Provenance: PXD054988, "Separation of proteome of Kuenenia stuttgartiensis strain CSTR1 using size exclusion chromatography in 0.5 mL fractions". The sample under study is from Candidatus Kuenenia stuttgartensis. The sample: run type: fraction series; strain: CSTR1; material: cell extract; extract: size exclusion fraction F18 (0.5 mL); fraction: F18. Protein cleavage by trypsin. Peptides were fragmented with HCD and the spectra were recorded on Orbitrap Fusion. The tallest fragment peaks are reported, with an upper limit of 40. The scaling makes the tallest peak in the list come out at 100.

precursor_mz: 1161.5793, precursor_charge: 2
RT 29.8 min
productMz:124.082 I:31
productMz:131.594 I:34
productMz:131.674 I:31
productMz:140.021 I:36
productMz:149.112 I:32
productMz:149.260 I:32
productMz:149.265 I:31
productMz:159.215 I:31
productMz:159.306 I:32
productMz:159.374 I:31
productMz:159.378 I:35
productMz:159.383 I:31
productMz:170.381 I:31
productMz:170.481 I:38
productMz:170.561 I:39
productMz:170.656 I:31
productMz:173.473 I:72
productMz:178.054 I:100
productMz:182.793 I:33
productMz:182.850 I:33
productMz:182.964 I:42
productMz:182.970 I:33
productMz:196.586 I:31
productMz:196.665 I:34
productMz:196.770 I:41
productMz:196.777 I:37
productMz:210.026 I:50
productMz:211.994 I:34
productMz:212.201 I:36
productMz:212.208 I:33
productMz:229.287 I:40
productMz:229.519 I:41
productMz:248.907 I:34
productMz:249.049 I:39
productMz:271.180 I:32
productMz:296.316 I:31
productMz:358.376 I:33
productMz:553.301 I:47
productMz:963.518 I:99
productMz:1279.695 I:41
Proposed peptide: VGSMLC[Carbamidomethyl]TFFTSKPVVDYATAK
Confidence: possible
Observed mass: 2321.144 Da
Peak assignments: y5 = 553.301 | y9 = 963.518 | y12 = 1279.695